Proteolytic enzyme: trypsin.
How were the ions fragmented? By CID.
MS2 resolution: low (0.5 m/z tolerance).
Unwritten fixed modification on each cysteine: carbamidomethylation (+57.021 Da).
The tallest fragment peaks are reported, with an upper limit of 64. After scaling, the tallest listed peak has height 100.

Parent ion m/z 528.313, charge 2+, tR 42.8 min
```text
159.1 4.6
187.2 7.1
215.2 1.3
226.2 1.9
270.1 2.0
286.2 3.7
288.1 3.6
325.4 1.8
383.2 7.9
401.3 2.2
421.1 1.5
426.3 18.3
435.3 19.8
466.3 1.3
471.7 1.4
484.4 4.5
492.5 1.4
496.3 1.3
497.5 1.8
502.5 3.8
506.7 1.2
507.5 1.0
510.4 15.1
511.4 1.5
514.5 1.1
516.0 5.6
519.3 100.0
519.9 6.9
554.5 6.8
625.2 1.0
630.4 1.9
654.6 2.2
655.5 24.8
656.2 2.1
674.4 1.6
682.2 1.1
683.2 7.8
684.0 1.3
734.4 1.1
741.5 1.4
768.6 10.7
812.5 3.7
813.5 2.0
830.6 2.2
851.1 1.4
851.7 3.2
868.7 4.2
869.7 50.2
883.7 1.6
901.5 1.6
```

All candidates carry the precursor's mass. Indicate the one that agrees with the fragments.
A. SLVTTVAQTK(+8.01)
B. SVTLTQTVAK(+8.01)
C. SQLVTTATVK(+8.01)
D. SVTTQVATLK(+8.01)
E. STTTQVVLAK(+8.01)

Best fit: B
The b and y ions that match come to 6 for A, 16 for B, 5 for C, 8 for D and 5 for E.

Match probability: 0.99
Peak identities:
159.1: a2
187.2: b2
270.1: b3-H2O
288.1: b3
383.2: b4-H2O
401.3: b4
426.3: y4
435.3: y8^2
484.4: b5-H2O
502.5: b5
519.3: p-H2O^2
554.5: y5
630.4: b6
655.5: y6
768.6: y7
812.5: b8-H2O
830.6: b8
851.7: y8-H2O
869.7: y8